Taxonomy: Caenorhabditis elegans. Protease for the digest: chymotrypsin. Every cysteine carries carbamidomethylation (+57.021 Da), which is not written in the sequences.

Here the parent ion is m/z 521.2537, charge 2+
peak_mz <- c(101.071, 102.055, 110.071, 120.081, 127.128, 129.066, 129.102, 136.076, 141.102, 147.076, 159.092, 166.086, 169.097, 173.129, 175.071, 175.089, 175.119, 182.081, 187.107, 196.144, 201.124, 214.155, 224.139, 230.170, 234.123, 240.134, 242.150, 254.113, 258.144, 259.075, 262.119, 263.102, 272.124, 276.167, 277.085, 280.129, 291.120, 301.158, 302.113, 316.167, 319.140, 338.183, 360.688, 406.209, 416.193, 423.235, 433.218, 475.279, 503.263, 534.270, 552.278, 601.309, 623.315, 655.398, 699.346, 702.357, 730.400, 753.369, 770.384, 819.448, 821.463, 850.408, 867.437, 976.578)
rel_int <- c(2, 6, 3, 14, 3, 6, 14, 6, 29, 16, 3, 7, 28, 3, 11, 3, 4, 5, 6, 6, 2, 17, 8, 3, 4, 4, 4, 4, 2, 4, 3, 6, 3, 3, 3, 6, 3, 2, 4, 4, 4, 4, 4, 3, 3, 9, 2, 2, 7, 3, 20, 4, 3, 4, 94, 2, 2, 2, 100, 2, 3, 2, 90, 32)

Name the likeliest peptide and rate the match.
SSPAFERTF, probability 99%

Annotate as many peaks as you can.
- imm(E), 102.055
- imm(F), 120.081
- internal PA-CO, 141.102
- a2, 147.076
- y1, 166.086
- internal PA, 169.097
- b2, 175.071
- b3-H2O, 254.113
- b3, 272.124
- internal PAF, 316.167
- y3-NH3, 406.209
- y3, 423.235
- internal FER, 433.218
- y4-H2O, 534.270
- y4, 552.278
- internal PAFER, 601.309
- y5, 699.346
- internal PAFERT, 702.357
- y6, 770.384
- y7-NH3, 850.408
- y7, 867.437

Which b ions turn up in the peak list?
b2 and b3.

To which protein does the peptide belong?
Vitellogenin-2 (vit-2, P05690), residues 16 to 24.

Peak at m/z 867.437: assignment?
m/z 867.437 is identified as y7, representing the last 7 residues (PAFERTF), charge 1+.